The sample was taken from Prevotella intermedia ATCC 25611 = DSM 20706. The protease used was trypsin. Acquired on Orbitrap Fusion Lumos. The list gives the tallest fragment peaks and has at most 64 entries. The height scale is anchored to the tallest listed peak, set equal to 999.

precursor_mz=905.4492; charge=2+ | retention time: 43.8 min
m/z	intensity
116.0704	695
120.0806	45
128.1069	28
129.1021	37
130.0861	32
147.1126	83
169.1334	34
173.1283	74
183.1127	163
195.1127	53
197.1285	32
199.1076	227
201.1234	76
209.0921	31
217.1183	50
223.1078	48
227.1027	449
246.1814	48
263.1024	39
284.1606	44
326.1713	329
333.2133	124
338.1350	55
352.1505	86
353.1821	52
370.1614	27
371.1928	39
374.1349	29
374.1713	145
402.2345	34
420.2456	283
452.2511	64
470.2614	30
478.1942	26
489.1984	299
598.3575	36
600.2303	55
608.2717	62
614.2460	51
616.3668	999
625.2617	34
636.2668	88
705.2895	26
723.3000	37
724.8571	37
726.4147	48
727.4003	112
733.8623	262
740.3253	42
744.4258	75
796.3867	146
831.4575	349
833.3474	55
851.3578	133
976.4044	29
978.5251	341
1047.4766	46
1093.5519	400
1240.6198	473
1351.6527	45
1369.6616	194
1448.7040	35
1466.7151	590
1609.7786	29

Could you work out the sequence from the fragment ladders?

Charge 2+ and m/z 905.4492 put the neutral mass of the precursor at 1808.884 Da.

y series, C-terminal residue first, counted from water plus a proton (19.018):
y1 147.1126: +128.0948 = K
y2 246.1814: +99.0688 = V
y3 333.2133: +87.0319 = S
y4 420.2456: +87.0323 = S
y6 616.3668: +196.1212 = a mass that would fit P + V
y7 744.4258: +128.0590 = Q
y8 831.4575: +87.0317 = S
y9 978.5251: +147.0676 = F
y10 1093.5519: +115.0268 = D
y11 1240.6198: +147.0679 = F
y12 1369.6616: +129.0418 = E
y13 1466.7151: +97.0535 = P
y14 1609.7786: +143.0635 = E(+14.02)
From the end of the y ladder to the whole peptide (MH+): 200.11 = a mass that would fit L/I + S, or T + V

Putting the steps together: (200.11 Da)E(me)PEFDFSQ(196.1212 Da)SSVK. This is not a full sequence.

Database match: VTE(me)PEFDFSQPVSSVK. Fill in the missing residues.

VT weighs 200.116, for the gap of 200.11.
PV weighs 196.121, for the gap of 196.1212.
Total: 1808.883 Da calculated, 1808.884 Da from the precursor.

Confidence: 90%
Peak annotations: 147.11 -> y1 +K, 246.18 -> y2 +V, 333.21 -> y3 +S, 420.25 -> y4 +S, 616.37 -> y6 +PV, 744.43 -> y7 +Q, 831.46 -> y8 +S, 978.53 -> y9 +F, 1093.55 -> y10 +D, 1240.62 -> y11 +F, 1369.66 -> y12 +E, 1466.72 -> y13 +P, 733.86 -> y13^2, 1609.78 -> y14 +E(me), 201.12 -> b2 +VT, 129.10 -> y1-H2O, 130.09 -> y1-NH3, 402.23 -> y4-H2O, 598.36 -> y6-H2O, 726.41 -> y7-H2O, 727.40 -> y7-NH3, 1351.65 -> y12-H2O, 1448.70 -> y13-H2O, 724.86 -> y13-H2O^2, 796.39 -> y14-H2O^2, 183.11 -> b2-H2O, 326.17 -> b3-H2O, 173.13 -> a2, 169.13 -> internal-PV-CO, 197.13 -> internal-PV, 199.11 -> internal-PE-CO, 209.09 -> internal-PE-H2O, 227.10 -> internal-PE, 263.10 -> internal-FD, 284.16 -> internal-PVS, 352.15 -> internal-E(me)PE-H2O, 370.16 -> internal-E(me)PE, 371.19 -> internal-PVSS, 374.17 -> internal-PEF, 470.26 -> internal-PVSSV, 478.19 -> internal-DFSQ, 489.20 -> internal-PEFD, 636.27 -> internal-PEFDF, 723.30 -> internal-PEFDFS, 120.08 -> imm. F